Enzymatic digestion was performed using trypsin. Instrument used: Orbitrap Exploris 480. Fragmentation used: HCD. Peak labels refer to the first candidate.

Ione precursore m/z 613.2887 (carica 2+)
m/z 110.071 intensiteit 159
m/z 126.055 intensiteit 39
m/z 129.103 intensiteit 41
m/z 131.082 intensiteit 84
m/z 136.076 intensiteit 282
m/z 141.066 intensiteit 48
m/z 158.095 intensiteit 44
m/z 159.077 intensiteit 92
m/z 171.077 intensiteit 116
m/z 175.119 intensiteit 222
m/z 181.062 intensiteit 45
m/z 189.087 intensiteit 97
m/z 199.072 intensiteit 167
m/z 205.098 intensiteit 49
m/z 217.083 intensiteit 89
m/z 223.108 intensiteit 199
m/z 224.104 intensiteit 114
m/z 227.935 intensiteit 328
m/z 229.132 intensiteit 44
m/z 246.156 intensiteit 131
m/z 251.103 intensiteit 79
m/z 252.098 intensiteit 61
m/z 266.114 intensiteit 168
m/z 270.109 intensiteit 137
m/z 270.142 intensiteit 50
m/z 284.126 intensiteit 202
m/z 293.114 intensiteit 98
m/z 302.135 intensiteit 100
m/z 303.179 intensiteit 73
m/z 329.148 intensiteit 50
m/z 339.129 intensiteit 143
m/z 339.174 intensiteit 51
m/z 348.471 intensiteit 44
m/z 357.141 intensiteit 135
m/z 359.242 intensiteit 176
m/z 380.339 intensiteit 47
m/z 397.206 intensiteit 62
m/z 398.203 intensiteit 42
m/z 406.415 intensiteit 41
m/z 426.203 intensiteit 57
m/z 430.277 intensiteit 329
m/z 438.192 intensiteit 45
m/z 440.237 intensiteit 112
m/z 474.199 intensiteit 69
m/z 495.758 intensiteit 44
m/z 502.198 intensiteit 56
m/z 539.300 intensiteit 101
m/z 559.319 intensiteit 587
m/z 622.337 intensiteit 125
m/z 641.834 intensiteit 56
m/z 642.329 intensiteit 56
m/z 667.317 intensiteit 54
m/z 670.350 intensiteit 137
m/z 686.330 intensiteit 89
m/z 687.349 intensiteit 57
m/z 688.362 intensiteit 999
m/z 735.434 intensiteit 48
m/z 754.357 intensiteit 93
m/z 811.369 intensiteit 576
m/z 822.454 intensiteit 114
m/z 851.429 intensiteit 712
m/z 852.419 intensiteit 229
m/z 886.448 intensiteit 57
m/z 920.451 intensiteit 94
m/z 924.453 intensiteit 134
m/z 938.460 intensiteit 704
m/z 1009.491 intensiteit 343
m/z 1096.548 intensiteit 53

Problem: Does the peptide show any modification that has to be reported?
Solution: Yes, report deamidation on Q6.

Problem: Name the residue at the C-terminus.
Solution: R, arginine.

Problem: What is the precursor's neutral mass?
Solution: The calculation (m/z − 1.00728) × 2 returns 1224.563 Da.

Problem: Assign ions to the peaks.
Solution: 131.082 = SA-CO internal; 136.076 = imm. Y; 141.066 = SA-H2O internal; 158.095 = y1-NH3; 159.077 = SA internal; 175.119 = y1; 189.087 = a2; 199.072 = b2-H2O; 217.083 = b2; 223.108 = SY-CO internal; 229.132 = y2-NH3; 246.156 = y2; 251.103 = SY internal; 270.109 = b3-H2O; 293.114 = YQ[Deamidated] internal; 357.141 = b4-H2O; 359.242 = y3; 430.277 = y4; 559.319 = y5; 670.350 = y6-H2O; 688.362 = y6; 851.429 = y7; 920.451 = y8-H2O; 938.460 = y8; 1009.491 = y9

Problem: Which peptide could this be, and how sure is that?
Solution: ESASYQ[Deamidated]EALAR
Assignment confidence: firm, 99%
Could also be: none

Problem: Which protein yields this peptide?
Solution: Glial fibrillary acidic protein (Gfap, P03995, Mus musculus), residues 317 to 327.

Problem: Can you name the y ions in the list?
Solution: y1, y2, y3, y4, y5, y6, y7, y8 and y9.

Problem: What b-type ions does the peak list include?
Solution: b2.